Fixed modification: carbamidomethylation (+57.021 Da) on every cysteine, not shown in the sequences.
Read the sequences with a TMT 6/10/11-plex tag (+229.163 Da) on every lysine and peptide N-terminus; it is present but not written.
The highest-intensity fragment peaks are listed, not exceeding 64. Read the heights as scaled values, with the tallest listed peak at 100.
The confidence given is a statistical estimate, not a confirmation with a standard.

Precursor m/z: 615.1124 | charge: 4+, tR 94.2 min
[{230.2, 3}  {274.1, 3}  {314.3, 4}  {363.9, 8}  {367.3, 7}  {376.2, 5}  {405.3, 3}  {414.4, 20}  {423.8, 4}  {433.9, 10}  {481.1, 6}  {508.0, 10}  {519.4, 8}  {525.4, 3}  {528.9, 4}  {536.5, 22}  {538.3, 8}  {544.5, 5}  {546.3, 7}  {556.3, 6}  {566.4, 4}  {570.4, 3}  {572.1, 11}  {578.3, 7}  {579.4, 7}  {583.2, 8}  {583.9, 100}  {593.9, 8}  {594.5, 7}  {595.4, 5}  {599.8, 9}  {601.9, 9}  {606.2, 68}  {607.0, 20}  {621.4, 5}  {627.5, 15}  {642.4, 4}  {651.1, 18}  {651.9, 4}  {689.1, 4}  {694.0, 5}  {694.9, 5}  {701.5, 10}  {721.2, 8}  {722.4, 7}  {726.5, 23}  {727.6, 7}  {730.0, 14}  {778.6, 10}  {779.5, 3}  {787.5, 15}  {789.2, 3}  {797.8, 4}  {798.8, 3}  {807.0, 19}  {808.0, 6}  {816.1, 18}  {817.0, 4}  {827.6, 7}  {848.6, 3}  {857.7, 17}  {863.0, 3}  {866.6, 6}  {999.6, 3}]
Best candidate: QVVAVTGDGTNDGPALKK - firm
Mods: only the fixed ones
Mass error: -0.1 ppm
Intensity explained: 37%
Bond coverage: 13 of 17
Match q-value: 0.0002
Neutral mass: 2456.420 Da
Order not shown by the fragments: Q1-V3, P14-L16
Peak annotations: 726.5 is b5+; 536.5 is y6++; 414.4 is b6++; 651.1 is y8++; 816.1 is y12++; 787.5 is y11++; 627.5 is b4+; 730.0 is y10++; 778.6 is y11-H2O++; 508.0 is y5++; 701.5 is y9++; 363.9 is b5++; 593.9 is y7++; 579.4 is b10++; 827.6 is b6+; 727.6 is b5+ iso1; 722.4 is b13++; 556.3 is b3+; 694.0 is b12++; 376.2 is y1+; 528.9 is b9++; 999.6 is b8+; 863.0 is b16++

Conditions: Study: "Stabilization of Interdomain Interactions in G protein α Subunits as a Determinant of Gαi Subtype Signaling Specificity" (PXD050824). The sample originates from Homo sapiens. For digestion, trypsin was used. Spectra were acquired by CID fragmentation; the instrument was Orbitrap Fusion. The fragment scans are low resolution (about ±0.5 m/z).